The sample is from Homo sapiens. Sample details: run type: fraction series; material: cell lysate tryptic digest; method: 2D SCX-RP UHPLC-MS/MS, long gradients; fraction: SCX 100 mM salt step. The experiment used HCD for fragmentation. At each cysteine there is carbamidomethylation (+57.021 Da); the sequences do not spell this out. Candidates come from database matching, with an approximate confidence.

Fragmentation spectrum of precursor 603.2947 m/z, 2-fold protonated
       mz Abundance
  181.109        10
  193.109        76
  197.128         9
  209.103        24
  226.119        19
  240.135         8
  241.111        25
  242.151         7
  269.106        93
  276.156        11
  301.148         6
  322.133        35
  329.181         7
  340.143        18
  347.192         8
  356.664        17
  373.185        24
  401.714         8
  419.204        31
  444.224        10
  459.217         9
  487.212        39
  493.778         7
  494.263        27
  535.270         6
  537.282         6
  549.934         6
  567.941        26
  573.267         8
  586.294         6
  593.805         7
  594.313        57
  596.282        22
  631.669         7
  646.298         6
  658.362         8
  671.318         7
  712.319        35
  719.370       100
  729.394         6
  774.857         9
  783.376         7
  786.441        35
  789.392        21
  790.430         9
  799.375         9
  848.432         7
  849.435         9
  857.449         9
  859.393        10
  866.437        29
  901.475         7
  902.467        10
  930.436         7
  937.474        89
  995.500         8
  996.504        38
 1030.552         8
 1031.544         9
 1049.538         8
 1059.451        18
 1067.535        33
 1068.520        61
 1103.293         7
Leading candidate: HMAFPQFAEK
Chance of being right: 0.99
PTMs: none | Formula: C56H80N14O14S | Precursor mass error: +4.1 ppm | Matched intensity: 53% | Bond coverage: 7 of 9 | Source protein: Ubiquitin carboxyl-terminal hydrolase 14 (USP14, P54578) | Organism: Homo sapiens | Observed mass: 1204.575 Da | Order taken from the database: P5-Q6, E9-K10
Fragment annotation: y2 (276.156); y3 (347.192); y4 (494.263); y6 (719.370); y7 (866.437); y8 (937.474); y9 (1068.520); b2 (269.106); b3 (340.143); b4 (487.212); b6 (712.319); b6^2 (356.664); b7 (859.393); b8 (930.436); y3-18 (329.181); y7-18 (848.432); b3-18 (322.133); a2 (241.111); a4 (459.217); int(PQ) (226.119); int(FPQ) (373.185); int(AFPQ) (444.224); int(PQFAE) (573.267)